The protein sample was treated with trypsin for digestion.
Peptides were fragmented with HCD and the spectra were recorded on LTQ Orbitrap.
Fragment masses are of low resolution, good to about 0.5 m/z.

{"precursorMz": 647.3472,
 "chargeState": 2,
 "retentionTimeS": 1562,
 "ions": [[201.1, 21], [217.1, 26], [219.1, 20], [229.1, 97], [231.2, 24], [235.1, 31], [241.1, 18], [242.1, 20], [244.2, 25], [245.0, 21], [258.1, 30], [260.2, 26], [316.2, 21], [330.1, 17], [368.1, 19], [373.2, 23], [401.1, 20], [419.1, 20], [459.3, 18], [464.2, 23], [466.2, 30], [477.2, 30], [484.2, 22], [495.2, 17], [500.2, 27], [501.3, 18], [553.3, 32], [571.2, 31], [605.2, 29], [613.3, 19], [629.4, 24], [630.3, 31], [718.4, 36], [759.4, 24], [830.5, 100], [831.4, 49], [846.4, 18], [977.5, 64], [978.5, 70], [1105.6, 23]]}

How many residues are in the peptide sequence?
The peptide is 11 residues long.

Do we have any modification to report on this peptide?
Negative.

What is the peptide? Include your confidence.
GMKFAEEQLLK [secure, 99%]

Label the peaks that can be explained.
m/z 260.2: y2
m/z 373.2: y3
m/z 630.3: y5
m/z 759.4: y6
m/z 830.5: y7
m/z 977.5: y8
m/z 1105.6: y9
m/z 553.3: y9^2
m/z 464.2: b4
m/z 242.1: y2-H2O
m/z 484.2: y4-NH3
m/z 613.3: y5-NH3
m/z 831.4: y7+i

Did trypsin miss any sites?
1 (after K3).

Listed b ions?
b4.